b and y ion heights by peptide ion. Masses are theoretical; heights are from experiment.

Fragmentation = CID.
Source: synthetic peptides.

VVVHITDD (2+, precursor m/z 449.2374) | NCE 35
134.045,60 [y1]|199.144,350 [b2]|249.072,360 [y2]|298.213,50 [b3]|300.635,10 [y5^2+]|325.205,20 [b6^2+]|350.119,130 [y3]|382.719,290 [b7^2+]|
399.703,40 [y7^2+]|435.271,90 [b4]|463.203,60 [y4]|548.355,140 [b5]|600.262,80 [y5]|649.403,430 [b6]|699.331,999 [y6]|764.430,370 [b7]|
798.399,90 [y7]

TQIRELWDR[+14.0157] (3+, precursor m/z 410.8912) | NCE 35
189.135,30 [y1]|230.114,140 [b2]|245.624,10 [y3^2+]|302.166,10 [y4^2+]|304.162,40 [y2]|314.674,10 [b5^2+]|343.198,10 [b3]|371.216,70 [b6^2+]|
444.738,80 [y6^2+]|464.256,20 [b7^2+]|490.241,130 [y3]|501.280,999 [y7^2+]|521.769,20 [b8^2+]|565.309,80 [y8^2+]|628.341,20 [b5]|741.425,20 [b6]

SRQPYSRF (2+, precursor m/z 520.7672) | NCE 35
244.140,353 [b2]|372.199,235 [b3]|409.219,118 [y3]|438.228,588 [b7^2+]|572.283,59 [y4]|632.315,353 [b5]|669.336,999 [y5]|719.347,176 [b6]|
797.394,529 [y6]

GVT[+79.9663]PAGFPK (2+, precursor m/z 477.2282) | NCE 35
147.113,10 [y1]|157.097,60 [b2]|244.166,130 [y2]|308.676,10 [y6^2+]|338.111,639 [b3]|391.234,40 [y3]|399.183,90 [y7^2+]|448.255,100 [y4]|
506.201,30 [b5]|519.293,30 [y5]|616.345,999 [y6]|710.291,50 [b7]|797.359,310 [y7]|807.344,20 [b8]

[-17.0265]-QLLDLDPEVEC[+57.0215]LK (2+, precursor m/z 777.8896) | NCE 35
260.197,10 [y2]|338.207,40 [b3]|420.228,110 [y3]|437.721,20 [y7^2+]|453.234,350 [b4]|549.270,240 [y4]|551.776,20 [y9^2+]|566.318,330 [b5]|
609.290,60 [y10^2+]|648.339,110 [y5]|665.832,220 [y11^2+]|681.345,380 [b6]|722.374,30 [y12^2+]|874.434,999 [y7]|907.441,40 [b8]|989.461,649 [y8]|
1006.509,220 [b9]|1102.545,50 [y9]|1135.552,60 [b10]|1217.572,30 [y10]|1295.582,30 [b11]|1408.667,50 [b12]

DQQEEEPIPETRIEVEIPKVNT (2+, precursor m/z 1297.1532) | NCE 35
461.272,20 [y4]|501.194,30 [b4]|558.325,849 [y5]|630.237,30 [b5]|671.409,140 [y6]|726.834,50 [b12^2+]|759.279,70 [b6]|783.376,20 [b13^2+]|
800.451,50 [y7]|812.949,50 [y14^2+]|847.897,10 [b14^2+]|856.332,20 [b7]|897.431,20 [b15^2+]|899.520,80 [y8]|918.017,160 [y16^2+]|961.953,50 [b16^2+]|
969.416,160 [b8]|982.539,130 [y17^2+]|1018.495,90 [b17^2+]|1028.562,30 [y9]|1047.060,130 [y18^2+]|1066.469,60 [b9]|1111.581,40 [y19^2+]|1141.646,30 [y10]|
1175.610,40 [y20^2+]|1180.603,999 [b20^2+]|1195.511,50 [b10]|1237.624,629 [b21^2+]|1239.640,500 [y21^2+]|1398.795,210 [y12]|1452.660,40 [b12]|1527.838,20 [y13]|
1565.744,70 [b13]|1624.891,679 [y14]|1694.787,180 [b14]|1737.974,20 [y15]|1793.855,200 [b15]|1835.027,240 [y16]|1922.898,390 [b16]|1964.070,30 [y17]

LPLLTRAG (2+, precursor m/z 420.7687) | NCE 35
211.144,130 [b2]|303.178,20 [y3]|315.700,30 [y6^2+]|324.228,90 [b3]|347.734,30 [b6^2+]|364.227,999 [y7^2+]|383.253,40 [b7^2+]|404.225,180 [y4]|
437.312,30 [b4]|517.309,220 [y5]|630.393,280 [y6]|727.446,70 [y7]

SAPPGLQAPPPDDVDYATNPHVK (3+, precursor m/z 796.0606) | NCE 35
523.287,100 [b6]|651.346,100 [b7]|722.383,400 [b8]|832.899,999 [y15^2+]|868.418,400 [y16^2+]|932.447,200 [y17^2+]|1066.026,500 [y20^2+]

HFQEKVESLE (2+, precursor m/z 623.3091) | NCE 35
261.145,80 [y2]|285.135,333 [b2]|335.669,13 [b5^2+]|348.177,53 [y3]|352.695,27 [y6^2+]|385.203,40 [b6^2+]|413.193,67 [b3]|417.216,40 [y7^2+]|
449.725,93 [b7^2+]|477.219,160 [y4]|481.245,40 [y8^2+]|493.241,186 [b8^2+]|542.236,426 [b4]|549.783,999 [b9^2+]|554.780,80 [y9^2+]|576.288,80 [y5]|
670.331,120 [b5]|704.383,93 [y6]|769.399,146 [b6]|833.425,133 [y7]|898.442,240 [b7]|961.484,413 [y8]|985.474,133 [b8]|1098.558,67 [b9]|
1108.552,226 [y9]

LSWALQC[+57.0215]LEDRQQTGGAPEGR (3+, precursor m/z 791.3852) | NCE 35
232.140,20 [y2]|372.685,10 [y8^2+]|387.203,60 [b3]|436.715,40 [y9^2+]|458.236,480 [y4]|500.744,30 [y10^2+]|529.273,70 [y5]|571.324,110 [b5]|
578.794,310 [y11^2+]|586.294,150 [y6]|636.308,380 [y12^2+]|643.316,549 [y7]|686.838,150 [b11^2+]|699.382,100 [b6]|700.829,180 [y13^2+]|744.363,549 [y8]|
750.867,160 [b12^2+]|757.371,200 [y14^2+]|814.896,529 [b13^2+]|837.387,549 [y15^2+]|859.413,60 [b7]|865.420,350 [b14^2+]|872.422,150 [y9]|893.931,250 [b15^2+]|
901.416,629 [y16^2+]|922.441,80 [b16^2+]|957.958,999 [y17^2+]|972.497,40 [b8]|993.477,569 [y18^2+]|1000.481,50 [y10]|1006.486,10 [b18^2+]|1071.008,80 [b19^2+]|
1086.516,210 [y19^2+]|1099.518,10 [b20^2+]|1101.540,70 [b9]|1130.032,40 [y20^2+]|1156.582,20 [y11]|1216.567,100 [b10]|1372.668,40 [b11]|1500.726,50 [b12]

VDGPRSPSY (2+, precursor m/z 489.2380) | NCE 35
182.081,380 [y1]|215.103,290 [b2]|269.113,50 [y2]|272.124,80 [b3]|353.680,20 [y6^2+]|355.185,50 [b7^2+]|366.166,180 [y3]|382.190,999 [y7^2+]|
398.701,270 [b8^2+]|439.704,160 [y8^2+]|453.198,130 [y4]|525.278,100 [b5]|609.299,20 [y5]|612.310,150 [b6]|706.352,140 [y6]|709.363,60 [b7]|
763.373,649 [y7]|796.395,519 [b8]|878.400,130 [y8]